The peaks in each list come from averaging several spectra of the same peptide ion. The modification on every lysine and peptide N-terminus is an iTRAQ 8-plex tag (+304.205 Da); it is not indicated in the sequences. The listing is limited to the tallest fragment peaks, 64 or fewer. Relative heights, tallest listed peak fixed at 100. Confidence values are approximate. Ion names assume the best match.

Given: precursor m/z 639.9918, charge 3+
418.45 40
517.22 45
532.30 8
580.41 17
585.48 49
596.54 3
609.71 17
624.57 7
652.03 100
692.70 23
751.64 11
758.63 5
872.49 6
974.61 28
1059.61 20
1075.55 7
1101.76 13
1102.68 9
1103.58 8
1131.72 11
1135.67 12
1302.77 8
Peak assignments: 418.45 y3; 517.22 y4; 652.03 b9(2+); 692.70 b10-H2O(2+); 872.49 b13(2+); 1059.61 y9; 1075.55 b7; 1302.77 b9
Best candidate: NYGGYSENIVVDQR, probability 0.90
PTMs: only the fixed ones
Elemental formula: C76[13C]7H128N23[15N]O28
Theoretical neutral mass: 1916.9535 Da
Source protein: Probable cinnamyl alcohol dehydrogenase 9 (CAD9, P42734)
Taxon: Arabidopsis thaliana
Stretches of unproven order: N1-Y5, S6-E7, N8-I9, D12-Q13

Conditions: The material is from Arabidopsis thaliana. Peptide fragmentation: CID. Expect fragment mass errors of up to 0.5 m/z.